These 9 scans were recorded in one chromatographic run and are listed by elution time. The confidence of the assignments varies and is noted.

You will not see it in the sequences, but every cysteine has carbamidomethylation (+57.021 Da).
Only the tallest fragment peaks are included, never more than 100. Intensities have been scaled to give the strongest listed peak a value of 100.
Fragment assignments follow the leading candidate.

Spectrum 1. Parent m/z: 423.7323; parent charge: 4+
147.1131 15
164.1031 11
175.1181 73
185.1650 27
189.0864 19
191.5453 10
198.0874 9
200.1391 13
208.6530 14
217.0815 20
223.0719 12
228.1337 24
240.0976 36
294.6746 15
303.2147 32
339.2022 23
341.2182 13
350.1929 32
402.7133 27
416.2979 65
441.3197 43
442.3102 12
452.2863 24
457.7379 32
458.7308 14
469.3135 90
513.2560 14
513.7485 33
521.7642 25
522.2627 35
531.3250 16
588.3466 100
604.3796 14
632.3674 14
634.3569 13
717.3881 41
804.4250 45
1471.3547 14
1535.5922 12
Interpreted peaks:
- 175.12: y1+ +R
- 303.21: y2+ +K
- 416.30: y3+ +L
- 208.65: y3++
- 531.33: y4+ +D
- 588.35: y5+ +G
- 294.67: y5++
- 717.39: y6+ +E
- 804.43: y7+ +S
- 402.71: y7++
- 469.31: b4+
- 200.14: y3-NH3++
- 350.19: y6-H2O++
- 457.74: y8-H2O++
- 521.76: y9-H2O++
- 522.26: y9-NH3++
- 339.20: b3-NH3+
- 452.29: b4-NH3+
- 441.32: a4+
- 189.09: internal SE-CO
- 217.08: internal SE
- 228.13: internal LN
- 341.22: internal LNI
Call: KLNIYQQSEGDLKR, 99%

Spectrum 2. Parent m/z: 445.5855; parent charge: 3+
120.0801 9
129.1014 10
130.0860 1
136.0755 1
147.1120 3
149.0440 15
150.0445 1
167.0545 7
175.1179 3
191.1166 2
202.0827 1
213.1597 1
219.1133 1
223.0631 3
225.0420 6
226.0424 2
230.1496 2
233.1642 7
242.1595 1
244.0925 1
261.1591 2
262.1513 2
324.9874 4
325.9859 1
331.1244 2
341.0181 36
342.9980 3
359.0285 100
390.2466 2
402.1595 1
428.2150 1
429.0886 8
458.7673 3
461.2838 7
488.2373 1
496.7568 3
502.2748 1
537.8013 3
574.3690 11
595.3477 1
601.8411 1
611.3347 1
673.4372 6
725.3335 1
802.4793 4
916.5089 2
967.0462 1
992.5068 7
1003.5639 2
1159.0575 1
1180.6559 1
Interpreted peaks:
- 175.12: y1+ +R
- 262.15: y2+ +S
- 390.25: y3+ +K
- 461.28: y4+ +A
- 574.37: y5+ +I
- 673.44: y6+ +V
- 802.48: y7+ +E
- 916.51: y8+ +N
- 458.77: y8++
- 1003.56: y9+ +S
- 502.27: y9++
- 537.80: y10++ +A
- 611.33: y11++ +F
- 261.16: b2+ +IF
- 233.16: a2+
- 331.12: internal SNE
- 402.16: internal ASNE
- 120.08: immonium F
Call: IFASNEVIAKSR, 99%

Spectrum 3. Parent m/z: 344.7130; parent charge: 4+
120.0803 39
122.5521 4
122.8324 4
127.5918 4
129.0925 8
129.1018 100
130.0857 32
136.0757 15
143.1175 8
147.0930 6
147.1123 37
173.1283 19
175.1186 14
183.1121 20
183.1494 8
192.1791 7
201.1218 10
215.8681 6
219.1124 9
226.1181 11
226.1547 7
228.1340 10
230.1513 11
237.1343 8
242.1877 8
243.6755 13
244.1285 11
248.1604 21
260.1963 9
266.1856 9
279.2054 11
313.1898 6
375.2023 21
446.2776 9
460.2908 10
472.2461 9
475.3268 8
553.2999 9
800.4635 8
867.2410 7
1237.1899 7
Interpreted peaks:
- 147.11: y1+ +K
- 248.16: y2+ +T
- 475.33: y4+ +KV
- 242.19: b2+ +LK
- 460.29: b4+ +FA
- 129.10: y1-H2O+
- 130.09: y1-NH3+
- 230.15: y2-H2O+
- 800.46: y7-NH3+
- 446.28: internal KFAV
- 120.08: immonium F
Call: LKFAVQVDKVTK, 90%

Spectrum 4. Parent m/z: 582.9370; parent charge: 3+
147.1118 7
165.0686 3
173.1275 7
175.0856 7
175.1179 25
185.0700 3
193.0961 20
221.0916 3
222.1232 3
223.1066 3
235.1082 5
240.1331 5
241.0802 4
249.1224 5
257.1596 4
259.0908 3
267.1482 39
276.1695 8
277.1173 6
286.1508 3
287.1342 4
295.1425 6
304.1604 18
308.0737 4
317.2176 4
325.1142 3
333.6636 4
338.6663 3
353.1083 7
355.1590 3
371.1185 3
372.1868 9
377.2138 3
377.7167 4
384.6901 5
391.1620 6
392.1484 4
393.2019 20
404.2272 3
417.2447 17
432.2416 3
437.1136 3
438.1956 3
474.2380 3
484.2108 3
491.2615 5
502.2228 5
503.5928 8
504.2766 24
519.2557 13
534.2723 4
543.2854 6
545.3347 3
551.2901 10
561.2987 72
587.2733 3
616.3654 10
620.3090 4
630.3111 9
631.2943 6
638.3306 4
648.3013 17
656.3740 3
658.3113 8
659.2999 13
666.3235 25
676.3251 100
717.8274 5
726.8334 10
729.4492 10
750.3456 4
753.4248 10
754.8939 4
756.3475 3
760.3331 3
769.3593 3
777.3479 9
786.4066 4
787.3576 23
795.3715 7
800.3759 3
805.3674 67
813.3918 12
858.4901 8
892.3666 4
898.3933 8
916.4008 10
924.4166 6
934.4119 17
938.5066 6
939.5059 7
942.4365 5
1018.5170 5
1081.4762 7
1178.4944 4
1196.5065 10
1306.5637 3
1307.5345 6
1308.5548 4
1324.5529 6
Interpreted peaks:
- 175.12: y1+ +R
- 304.16: y2+ +E
- 504.28: y4+ +LS
- 561.30: y5+ +G
- 676.33: y6+ +D
- 338.67: y6++
- 286.15: y2-H2O+
- 287.13: y2-NH3+
- 543.29: y5-H2O+
- 658.31: y6-H2O+
- 659.30: y6-NH3+
Call: DPMMEPIVSADGLSER, 80% or DPMMEPIVSADGSLER, 10%

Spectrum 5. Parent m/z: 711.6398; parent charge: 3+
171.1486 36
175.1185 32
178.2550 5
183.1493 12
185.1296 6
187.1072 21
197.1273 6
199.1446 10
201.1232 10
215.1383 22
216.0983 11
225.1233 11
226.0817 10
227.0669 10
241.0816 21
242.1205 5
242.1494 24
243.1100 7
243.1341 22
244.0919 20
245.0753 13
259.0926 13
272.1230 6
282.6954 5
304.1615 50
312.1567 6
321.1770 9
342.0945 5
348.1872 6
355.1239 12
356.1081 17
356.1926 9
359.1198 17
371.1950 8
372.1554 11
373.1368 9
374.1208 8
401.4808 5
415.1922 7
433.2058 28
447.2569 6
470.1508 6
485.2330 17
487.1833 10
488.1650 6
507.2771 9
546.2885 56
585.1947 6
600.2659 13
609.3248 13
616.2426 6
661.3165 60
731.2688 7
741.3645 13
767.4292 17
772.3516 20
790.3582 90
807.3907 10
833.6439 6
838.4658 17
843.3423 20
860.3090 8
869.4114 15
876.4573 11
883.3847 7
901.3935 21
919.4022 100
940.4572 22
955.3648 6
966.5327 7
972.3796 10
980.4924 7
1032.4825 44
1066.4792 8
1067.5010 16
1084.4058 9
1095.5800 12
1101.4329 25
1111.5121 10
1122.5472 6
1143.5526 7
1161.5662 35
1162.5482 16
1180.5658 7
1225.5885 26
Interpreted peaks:
- 175.12: y1+ +R
- 304.16: y2+ +E
- 433.21: y3+ +E
- 546.29: y4+ +L
- 661.32: y5+ +D
- 790.36: y6+ +E
- 919.40: y7+ +E
- 1032.48: y8+ +L
- 242.15: b2+ +IQ
- 356.19: b3+ +N
- 485.23: b4+ +E
- 600.27: b5+ +D
- 843.34: b7+ +QD
- 972.38: b8+ +E
- 1101.43: b9+ +E
- 415.19: y3-H2O+
- 772.35: y6-H2O+
- 901.39: y7-H2O+
- 225.12: b2-NH3+
- 955.36: b8-NH3+
- 1084.41: b9-NH3+
- 215.14: internal EL-CO
- 216.10: internal NE-CO
- 226.08: internal NE-H2O
- 227.07: internal ED-H2O
- 241.08: internal EE-H2O
- 243.11: internal QN
- 243.13: internal EL
- 244.09: internal NE
- 245.08: internal ED
- 259.09: internal EE
- 355.12: internal EDQ-H2O
- 356.11: internal DEE-H2O
- 359.12: internal NED
- 373.14: internal EDQ
- 374.12: internal DEE
- 488.17: internal EDQD
Call: IQNEDQDEELEEDLEER, 99%

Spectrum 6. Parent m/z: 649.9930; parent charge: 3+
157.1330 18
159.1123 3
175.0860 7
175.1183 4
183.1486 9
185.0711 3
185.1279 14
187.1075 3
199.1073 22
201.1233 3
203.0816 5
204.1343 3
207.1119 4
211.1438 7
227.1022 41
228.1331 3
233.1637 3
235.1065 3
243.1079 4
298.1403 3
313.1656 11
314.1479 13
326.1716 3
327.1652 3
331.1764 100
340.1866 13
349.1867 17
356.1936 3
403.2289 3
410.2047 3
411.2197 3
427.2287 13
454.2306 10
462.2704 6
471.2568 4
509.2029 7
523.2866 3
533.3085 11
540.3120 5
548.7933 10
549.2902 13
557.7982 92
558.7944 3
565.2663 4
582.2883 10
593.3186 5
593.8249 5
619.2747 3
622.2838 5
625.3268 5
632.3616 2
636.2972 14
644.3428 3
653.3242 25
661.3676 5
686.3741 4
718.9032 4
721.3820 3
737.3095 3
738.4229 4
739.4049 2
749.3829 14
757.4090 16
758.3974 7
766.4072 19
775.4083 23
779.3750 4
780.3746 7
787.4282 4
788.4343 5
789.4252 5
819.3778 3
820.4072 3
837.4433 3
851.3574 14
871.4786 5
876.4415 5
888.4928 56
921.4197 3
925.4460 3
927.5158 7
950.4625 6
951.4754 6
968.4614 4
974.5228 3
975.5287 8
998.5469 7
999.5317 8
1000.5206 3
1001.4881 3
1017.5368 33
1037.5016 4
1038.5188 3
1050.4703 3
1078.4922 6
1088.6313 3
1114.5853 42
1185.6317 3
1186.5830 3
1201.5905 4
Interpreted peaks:
- 175.09: y3++ +SDK
- 509.20: y4+ +C
- 622.28: y5+ +I
- 737.31: y6+ +D
- 851.36: y7+ +N
- 1078.49: y10+ +GAV
- 686.37: b6+
- 757.41: b7+ +A
- 927.52: b9+ +LG
- 998.55: b10+ +A
- 340.19: b3-NH3+
- 540.31: b5-NH3+
- 739.40: b7-H2O+
- 427.23: b8-NH3++
Call: KLDSLEALGAVNDICSDK, 90%

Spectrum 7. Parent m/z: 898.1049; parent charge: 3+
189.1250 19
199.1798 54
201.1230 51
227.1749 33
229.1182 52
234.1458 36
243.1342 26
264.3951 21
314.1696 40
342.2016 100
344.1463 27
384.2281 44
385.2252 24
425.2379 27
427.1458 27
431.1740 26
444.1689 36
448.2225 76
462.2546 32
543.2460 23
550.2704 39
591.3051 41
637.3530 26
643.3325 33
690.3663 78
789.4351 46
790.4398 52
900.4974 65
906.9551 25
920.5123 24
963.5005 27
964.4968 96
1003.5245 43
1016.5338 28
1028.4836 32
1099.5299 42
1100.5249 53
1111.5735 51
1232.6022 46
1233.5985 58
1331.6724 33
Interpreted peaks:
- 234.15: y2+ +SK
- 462.25: y4+ +DI
- 591.31: y5+ +E
- 690.37: y6+ +V
- 789.44: y7+ +V
- 1003.52: y9+ +DV
- 1232.60: y11+ +ND
- 1331.67: y12+ +V
- 229.12: b2+ +EV
- 342.20: b3+ +L
- 1028.48: b9+
- 1099.53: b10+ +A
- 637.35: b6-H2O+
- 201.12: a2+
- 314.17: internal LEA
- 344.15: internal VED
- 1100.52: b10+ 13C
- 1233.60: y11+ 13C
Call: EVLEALEDEAYVVNDDVVVEDISK, 98%

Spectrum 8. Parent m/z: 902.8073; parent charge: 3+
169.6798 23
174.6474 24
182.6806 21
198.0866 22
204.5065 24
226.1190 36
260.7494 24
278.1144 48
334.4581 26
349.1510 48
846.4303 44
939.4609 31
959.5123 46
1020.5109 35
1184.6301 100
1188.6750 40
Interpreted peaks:
- 846.43: y7+
- 959.51: y8+ +L
- 1184.63: y10+ +PQ
- 278.11: b2+ +YN
- 349.15: b3+ +A
- 226.12: internal PQ
Call: YNAISGNTFLNTILPQLTQENQVK, 60% or another sequence or form, 40%

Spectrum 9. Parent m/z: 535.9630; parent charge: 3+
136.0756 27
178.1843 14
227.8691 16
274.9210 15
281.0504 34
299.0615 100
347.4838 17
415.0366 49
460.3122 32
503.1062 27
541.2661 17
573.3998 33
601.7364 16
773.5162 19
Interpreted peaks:
- 460.31: y4+
- 573.40: y5+ +I
- 773.52: y7+ +SI
- 541.27: b5+
- 136.08: immonium Y
Call: NDPTLYESIISLLK, 90%

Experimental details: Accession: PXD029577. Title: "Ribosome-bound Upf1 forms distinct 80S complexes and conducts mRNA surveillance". This sample is of Saccharomyces cerevisiae origin. Sample details: method: Orbitrap Fusion Lumos, C-terminal FLAG tag dataset. Protease for the digest: trypsin.